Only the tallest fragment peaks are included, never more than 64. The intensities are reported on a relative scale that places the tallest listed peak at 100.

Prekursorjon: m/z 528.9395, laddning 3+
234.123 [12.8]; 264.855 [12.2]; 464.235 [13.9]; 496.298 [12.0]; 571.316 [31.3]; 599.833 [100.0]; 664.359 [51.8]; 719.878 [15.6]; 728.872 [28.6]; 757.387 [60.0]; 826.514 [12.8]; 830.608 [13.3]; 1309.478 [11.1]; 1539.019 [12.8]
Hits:
1. AGEEGPRPTK(+72.02)ESVR [doubtful]
Peak annotations:
* 599.833 = y10^2
* 757.387 = y13^2
* 664.359 = y11^2
* 571.316 = y9^2
* 728.872 = y12^2
* 719.878 = y12-H2O^2

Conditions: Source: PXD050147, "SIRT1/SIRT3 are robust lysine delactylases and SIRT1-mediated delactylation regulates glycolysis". Sample origin: Homo sapiens. Experimental condition: strain: HepG2; material: cells; health: hepatoblastoma; genotype: wild type; extract: lysine lactylation peptide enrichment (pan anti-Kla). Enzymatic digestion was performed using trypsin. For these measurements the instrument was Q Exactive HF and fragmentation was done by HCD.